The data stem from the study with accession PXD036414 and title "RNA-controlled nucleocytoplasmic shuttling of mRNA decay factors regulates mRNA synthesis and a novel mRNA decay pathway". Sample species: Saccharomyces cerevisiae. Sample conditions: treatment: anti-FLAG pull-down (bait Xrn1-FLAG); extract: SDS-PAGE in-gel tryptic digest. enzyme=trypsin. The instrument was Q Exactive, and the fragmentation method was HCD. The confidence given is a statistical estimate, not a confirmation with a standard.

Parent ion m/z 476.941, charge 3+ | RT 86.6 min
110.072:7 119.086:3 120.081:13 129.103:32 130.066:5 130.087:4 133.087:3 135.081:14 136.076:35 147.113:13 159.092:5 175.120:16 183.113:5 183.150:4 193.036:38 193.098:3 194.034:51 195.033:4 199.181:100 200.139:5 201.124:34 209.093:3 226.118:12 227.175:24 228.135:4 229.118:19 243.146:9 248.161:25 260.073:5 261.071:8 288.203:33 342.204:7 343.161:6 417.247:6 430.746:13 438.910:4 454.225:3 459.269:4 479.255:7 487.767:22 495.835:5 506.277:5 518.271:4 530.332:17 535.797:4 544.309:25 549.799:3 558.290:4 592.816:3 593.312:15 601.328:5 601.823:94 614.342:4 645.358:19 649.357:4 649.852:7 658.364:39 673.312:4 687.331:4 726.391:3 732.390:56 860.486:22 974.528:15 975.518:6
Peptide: LLDLNKSDLEIR - 0.99
Mods: none; Molecular formula: C62H109N17O21; Calculated monoisotopic mass: 1427.7984 Da; Explained intensity: 64%; Cleavages seen: 11 of 11; Observed mass: 1427.801 Da
Marked peaks:
175.120,y1
199.181,a2
200.139,LN-CO internal
201.124,LD-CO internal
227.175,b2
228.135,LN internal
229.118,LD internal
243.146,NK internal
288.203,y2
342.204,b3
343.161,DLN internal
417.247,y3
430.746,y7++
479.255,y8-NH3++
487.767,y8++
530.332,y4
535.797,y9-NH3++
544.309,y9++
592.816,y10-H2O++
593.312,y10-NH3++
601.823,y10++
645.358,y5
649.357,y11-H2O++
649.852,y11-NH3++
658.364,y11++
732.390,y6
860.486,y7
974.528,y8